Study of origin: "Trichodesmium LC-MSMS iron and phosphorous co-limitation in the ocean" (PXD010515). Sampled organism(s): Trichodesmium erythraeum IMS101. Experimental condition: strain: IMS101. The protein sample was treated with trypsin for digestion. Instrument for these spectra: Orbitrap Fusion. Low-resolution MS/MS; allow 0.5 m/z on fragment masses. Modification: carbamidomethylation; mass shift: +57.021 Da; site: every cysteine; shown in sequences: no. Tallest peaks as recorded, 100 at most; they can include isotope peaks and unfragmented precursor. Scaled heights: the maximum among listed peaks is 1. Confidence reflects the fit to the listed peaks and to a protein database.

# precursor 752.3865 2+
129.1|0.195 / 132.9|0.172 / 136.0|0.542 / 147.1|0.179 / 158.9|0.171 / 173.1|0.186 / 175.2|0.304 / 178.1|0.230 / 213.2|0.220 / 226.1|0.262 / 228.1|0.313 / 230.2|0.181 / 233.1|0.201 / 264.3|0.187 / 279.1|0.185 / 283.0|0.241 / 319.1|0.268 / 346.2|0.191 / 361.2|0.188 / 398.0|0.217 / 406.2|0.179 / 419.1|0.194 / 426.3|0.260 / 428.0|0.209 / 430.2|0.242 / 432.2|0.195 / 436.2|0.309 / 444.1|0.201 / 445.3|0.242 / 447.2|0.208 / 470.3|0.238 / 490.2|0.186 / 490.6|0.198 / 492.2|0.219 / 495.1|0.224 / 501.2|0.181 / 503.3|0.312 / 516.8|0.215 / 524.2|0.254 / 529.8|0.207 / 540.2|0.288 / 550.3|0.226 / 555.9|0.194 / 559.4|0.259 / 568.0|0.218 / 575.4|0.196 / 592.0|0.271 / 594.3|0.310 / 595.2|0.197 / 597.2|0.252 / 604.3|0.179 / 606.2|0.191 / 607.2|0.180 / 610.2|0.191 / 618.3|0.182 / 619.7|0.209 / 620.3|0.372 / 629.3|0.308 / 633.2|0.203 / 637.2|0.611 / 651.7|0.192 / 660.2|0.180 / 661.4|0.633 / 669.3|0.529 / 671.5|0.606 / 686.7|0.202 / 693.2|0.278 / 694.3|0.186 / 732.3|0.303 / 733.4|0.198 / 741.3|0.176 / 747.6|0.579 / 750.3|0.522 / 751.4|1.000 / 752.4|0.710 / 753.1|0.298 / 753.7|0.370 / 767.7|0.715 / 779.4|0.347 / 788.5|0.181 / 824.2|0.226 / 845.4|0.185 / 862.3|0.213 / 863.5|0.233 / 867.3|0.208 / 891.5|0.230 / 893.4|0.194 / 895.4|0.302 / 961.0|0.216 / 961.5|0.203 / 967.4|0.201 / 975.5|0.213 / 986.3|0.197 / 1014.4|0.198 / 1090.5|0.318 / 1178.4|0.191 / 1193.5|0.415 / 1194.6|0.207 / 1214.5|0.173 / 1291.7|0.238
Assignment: LNVSDLEDKDISR
P(correct): 0.90
Modifications: none
Precursor error: +0.5 ppm
Explained intensity: 9%
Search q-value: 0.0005
Protein: Heat shock protein DnaJ-like (Tery_5067, Q10UV3)
Location: 489-501
Organism: Trichodesmium erythraeum
Order not shown by the fragments: L1-N2, V3-S4, E7-D8, D10-S12
Peaks accounted for:
1090.5,y9+
228.1,b2+
175.2,y1+
975.5,y8+
862.3,y7+
1014.4,b9+
490.2,y4+
845.4,y7-NH3+
618.3,y5+
501.2,a5+